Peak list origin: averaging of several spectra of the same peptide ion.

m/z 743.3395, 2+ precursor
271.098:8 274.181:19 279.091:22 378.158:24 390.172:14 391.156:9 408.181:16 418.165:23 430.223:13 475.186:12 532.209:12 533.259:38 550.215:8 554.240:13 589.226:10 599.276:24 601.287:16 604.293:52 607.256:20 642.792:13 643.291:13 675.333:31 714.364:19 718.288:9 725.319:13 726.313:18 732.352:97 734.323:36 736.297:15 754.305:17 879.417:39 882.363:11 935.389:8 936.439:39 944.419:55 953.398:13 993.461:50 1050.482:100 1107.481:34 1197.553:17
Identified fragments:
ion	m/z
y2 +VR	274.181
y5 +GSD	533.259
y6 +A	604.293
y7 +A	675.333
y8 +G	732.352
y9 +F	879.417
y10 +G	936.439
y11 +G	993.461
y12 +G	1050.482
y13 +F	1197.553
y13++	599.276
y14++ +S	642.792
b7	550.215
b9 +GF	754.305
b11 +GA	882.363
b12 +A	953.398
b4-H2O	271.098
b5-H2O	418.165
b6-H2O	475.186
b7-H2O	532.209
b8-H2O	589.226
b9-H2O	736.297
b12-H2O	935.389
a9	726.313
precursor-H2O++	734.323
y14++ isotope	643.291
Interpretation: GGSSFGGGFGAAGSDVR
Posterior probability: 0.99
Formula: C62H92N20O23 | Calculated mass: 1484.6644 Da | Explained intensity: 72% | Cleavages seen: 11 of 16

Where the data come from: Organism: Zea mays. MS/MS fragmentation: CID.